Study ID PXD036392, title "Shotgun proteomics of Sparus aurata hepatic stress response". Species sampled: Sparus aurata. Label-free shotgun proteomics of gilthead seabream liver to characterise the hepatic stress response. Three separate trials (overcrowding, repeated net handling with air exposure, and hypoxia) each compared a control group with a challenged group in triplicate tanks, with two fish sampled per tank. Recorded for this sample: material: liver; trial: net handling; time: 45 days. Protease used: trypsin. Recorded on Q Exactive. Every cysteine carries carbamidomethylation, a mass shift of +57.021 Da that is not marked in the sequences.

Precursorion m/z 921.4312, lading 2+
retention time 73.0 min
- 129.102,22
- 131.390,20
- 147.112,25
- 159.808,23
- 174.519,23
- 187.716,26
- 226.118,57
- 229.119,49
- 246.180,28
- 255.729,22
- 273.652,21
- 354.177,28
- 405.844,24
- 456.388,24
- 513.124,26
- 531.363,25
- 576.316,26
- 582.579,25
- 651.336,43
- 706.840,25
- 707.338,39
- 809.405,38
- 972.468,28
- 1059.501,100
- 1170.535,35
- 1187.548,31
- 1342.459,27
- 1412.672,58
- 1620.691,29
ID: LDSNPQQSYSAEFEVK
Confidence in the match: 99%
Competing matches: none
Elemental formula: C80H120N20O30
Calculated monoisotopic mass: 1840.8479 Da
Bond coverage: 8 of 15
Protein match: Complement C3-like (LOC115582857, A0A671YR33)
Organism: Sparus aurata
Order not shown by the fragments: L1-D2, S3-N4, P5-Q7, S10-A11, E12-E14
Annotated peaks: 147.112 (y1), 246.180 (y2), 651.336 (y5), 809.405 (y7), 972.468 (y8), 1059.501 (y9), 1412.672 (y12), 706.840 (y12²⁺), 229.119 (b2), 129.102 (y1-H2O), 1170.535 (y10-NH3), 226.118 (internal-PQ), 354.177 (internal-PQQ), 707.338 (y12²⁺+i)